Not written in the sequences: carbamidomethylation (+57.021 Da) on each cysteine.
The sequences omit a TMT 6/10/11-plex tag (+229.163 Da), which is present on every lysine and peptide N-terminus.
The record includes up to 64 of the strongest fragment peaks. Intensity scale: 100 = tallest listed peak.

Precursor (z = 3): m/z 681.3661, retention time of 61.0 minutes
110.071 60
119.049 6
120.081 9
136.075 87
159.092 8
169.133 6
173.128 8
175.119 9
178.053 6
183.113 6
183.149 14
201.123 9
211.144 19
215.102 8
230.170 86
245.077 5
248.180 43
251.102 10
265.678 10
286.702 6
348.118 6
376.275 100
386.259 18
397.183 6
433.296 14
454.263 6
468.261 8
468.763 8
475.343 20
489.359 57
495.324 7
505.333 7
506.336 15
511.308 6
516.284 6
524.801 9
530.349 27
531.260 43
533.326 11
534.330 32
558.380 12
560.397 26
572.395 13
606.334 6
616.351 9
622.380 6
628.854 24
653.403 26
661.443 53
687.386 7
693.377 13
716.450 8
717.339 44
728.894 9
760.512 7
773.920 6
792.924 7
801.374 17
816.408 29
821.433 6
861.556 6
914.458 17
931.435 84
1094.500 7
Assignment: DADWVDYSTVTALK (confidence 0.99)
PTMs: only the fixed ones | Chemical formula: C87[13C]8H146N18[15N]2O29 | Calculated monoisotopic mass: 2041.0774 Da | Precursor mass error: -0.4 ppm | Residues the ladder does not order: D1-D3
Identified fragments: {"136.075": "imm Y", "159.092": "imm W", "173.128": "TV-CO internal", "183.113": "TV-H2O internal", "201.123": "TV internal", "215.102": "VD internal", "230.170": "intact tag", "251.102": "YS internal", "376.275": "y1", "489.359": "y2", "531.260": "b3", "560.397": "y3", "661.443": "y4", "717.339": "b4", "760.512": "y5", "816.408": "b5", "861.556": "y6", "931.435": "b6", "1094.500": "b7"}

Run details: Proteins were cut into peptides with trypsin.